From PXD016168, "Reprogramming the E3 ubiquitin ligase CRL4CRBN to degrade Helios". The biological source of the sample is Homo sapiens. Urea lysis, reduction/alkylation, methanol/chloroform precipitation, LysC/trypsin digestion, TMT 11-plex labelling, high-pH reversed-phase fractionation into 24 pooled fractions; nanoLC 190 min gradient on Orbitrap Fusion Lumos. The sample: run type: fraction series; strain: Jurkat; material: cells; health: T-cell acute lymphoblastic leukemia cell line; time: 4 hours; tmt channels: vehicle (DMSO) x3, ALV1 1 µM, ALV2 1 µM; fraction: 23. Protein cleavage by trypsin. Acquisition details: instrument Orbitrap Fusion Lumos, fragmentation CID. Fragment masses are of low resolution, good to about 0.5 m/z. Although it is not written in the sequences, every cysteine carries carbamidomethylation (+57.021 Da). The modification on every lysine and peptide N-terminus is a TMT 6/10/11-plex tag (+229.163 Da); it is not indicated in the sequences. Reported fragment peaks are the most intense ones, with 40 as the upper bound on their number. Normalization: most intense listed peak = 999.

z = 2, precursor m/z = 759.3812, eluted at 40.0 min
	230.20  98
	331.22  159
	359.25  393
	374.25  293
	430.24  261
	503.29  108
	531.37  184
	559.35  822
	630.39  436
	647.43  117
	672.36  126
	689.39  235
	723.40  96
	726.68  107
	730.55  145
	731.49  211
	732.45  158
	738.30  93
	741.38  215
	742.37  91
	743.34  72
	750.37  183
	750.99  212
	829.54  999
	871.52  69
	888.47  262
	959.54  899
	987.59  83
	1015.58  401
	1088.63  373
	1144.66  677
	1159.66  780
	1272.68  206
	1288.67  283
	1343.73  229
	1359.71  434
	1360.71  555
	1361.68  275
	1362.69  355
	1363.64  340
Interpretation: EAEAQAWEQAR
ID confidence: very strong, 99%
Next best: none
Modified residues: only the fixed ones | Calculated mass: 1516.7473 Da | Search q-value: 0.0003 | Source protein: Coiled-coil domain-containing protein 88B (CCDC88B, A6NC98) | Location: 782-792 | Taxon: Homo sapiens | Order not shown by the fragments: Q5-A6
Explained peaks: 331.22 = a1 | 359.25 = b1 | 374.25 = y3 | 430.24 = b2 | 503.29 = y4 | 531.37 = a3 | 559.35 = b3 | 630.39 = b4 | 672.36 = y5-NH3 | 689.39 = y5 | 741.38 = b5-NH3 | 742.37 = b5-NH3 isotope | 750.37 = p-H2O++ | 829.54 = b6 | 871.52 = y7-NH3 | 888.47 = y7 | 959.54 = y8 | 987.59 = a7 | 1015.58 = b7 | 1088.63 = y9 | 1144.66 = b8 | 1159.66 = y10 | 1272.68 = b9 | 1343.73 = b10